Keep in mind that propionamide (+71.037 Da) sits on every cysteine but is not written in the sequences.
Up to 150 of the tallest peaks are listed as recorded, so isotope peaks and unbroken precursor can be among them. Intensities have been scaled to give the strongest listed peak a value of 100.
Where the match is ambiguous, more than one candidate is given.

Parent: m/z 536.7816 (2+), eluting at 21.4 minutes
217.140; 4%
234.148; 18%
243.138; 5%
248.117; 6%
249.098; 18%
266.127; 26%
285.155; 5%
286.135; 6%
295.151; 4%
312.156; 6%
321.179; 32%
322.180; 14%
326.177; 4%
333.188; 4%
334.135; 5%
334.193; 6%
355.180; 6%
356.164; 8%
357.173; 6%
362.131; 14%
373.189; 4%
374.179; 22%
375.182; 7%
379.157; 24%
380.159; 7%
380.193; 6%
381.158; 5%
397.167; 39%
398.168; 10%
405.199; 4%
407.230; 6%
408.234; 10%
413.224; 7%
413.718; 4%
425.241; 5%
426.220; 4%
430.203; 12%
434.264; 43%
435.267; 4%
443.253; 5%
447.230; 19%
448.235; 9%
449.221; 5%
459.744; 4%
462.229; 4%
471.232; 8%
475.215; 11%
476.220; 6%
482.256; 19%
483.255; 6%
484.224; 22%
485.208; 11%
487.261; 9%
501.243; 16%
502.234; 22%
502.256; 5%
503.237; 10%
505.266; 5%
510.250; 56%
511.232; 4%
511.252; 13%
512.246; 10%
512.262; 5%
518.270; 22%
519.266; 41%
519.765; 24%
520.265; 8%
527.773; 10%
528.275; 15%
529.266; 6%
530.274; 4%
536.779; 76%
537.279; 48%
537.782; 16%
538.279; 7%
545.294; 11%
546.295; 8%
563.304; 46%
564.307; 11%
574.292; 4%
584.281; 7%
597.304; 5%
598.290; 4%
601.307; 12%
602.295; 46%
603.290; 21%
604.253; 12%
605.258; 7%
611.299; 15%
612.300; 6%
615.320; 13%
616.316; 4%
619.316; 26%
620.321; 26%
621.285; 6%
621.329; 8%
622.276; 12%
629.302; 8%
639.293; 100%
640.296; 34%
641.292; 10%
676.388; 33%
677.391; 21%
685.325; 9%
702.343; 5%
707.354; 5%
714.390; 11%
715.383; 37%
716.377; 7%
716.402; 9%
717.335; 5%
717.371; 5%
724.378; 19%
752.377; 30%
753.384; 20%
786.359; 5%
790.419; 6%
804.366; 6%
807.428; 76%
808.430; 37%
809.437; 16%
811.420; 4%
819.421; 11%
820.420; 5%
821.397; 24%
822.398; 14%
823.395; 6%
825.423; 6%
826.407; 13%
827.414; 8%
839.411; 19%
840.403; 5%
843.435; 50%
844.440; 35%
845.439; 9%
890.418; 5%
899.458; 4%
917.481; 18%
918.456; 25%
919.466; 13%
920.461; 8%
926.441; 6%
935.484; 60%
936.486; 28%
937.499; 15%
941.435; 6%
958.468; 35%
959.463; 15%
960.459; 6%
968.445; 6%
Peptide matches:
* HQMIELSSK | 99%
Precursor mass error: +9.7 ppm
Share of listed intensity explained: 56%
Cleavages seen: 8 of 8
Organism: Homo sapiens
Order not fixed by the main ion series: none
Peak assignments: 234.148 [y(2)], 321.179 [y(3)], 434.264 [y(4)], 563.304 [y(5)], 676.388 [y(6)], 807.428 [y(7)], 935.484 [y(8)], 266.127 [b(2)], 397.167 [b(3)], 510.250 [b(4)], 639.293 [b(5)], 752.377 [b(6)], 839.411 [b(7)], 926.441 [b(8)], 545.294 [y(5)-H2O], 917.481 [y(8)-H2O], 918.456 [y(8)-NH3], 248.117 [b(2)-H2O], 249.098 [b(2)-NH3], 379.157 [b(3)-H2O], 621.285 [b(5)-H2O], 622.276 [b(5)-NH3], 821.397 [b(7)-H2O], 482.256 [a(4)], 611.299 [a(5)], 724.378 [a(6)], 811.420 [a(7)], 527.773 [prec-H2O 2+], 536.779 [prec 2+], 373.189 [int QMI], 443.253 [int IELS], 487.261 [int MIEL], 502.234 [int QMIE], 322.180 [y(3) 13C], 380.159 [b(3)-H2O 13C], 398.168 [b(3) 13C], 435.267 [y(4) 13C], 483.255 [a(4) 13C], 503.237 [int QMIE 13C], 511.252 [b(4) 13C], 537.279 [prec 2+ 13C], 537.782 [prec 2+ 13C2], 538.279 [prec 2+ 13C3], 564.307 [y(5) 13C], 612.300 [a(5) 13C], 640.296 [b(5) 13C], 677.391 [y(6) 13C], 753.384 [b(6) 13C], 808.430 [y(7) 13C], 809.437 [y(7) 13C2], 822.398 [b(7)-H2O 13C], 823.395 [b(7)-H2O 13C2], 919.466 [y(8)-NH3 13C], 920.461 [y(8)-NH3 13C2], 936.486 [y(8) 13C]

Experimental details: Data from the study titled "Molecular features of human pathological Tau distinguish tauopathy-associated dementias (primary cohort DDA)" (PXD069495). This sample is of Homo sapiens origin. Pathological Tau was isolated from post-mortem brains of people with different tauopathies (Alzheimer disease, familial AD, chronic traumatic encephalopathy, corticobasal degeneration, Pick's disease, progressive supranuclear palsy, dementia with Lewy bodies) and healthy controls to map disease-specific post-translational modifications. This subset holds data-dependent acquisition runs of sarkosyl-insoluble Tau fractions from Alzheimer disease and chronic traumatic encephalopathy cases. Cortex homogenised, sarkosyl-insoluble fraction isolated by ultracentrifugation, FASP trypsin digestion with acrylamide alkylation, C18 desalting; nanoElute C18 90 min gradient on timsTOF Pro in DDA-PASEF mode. The sample: material: cerebral cortex; clinical group: Alzheimer disease; extract: sarkosyl-insoluble fraction. Digested with trypsin. For these measurements the instrument was timsTOF Pro.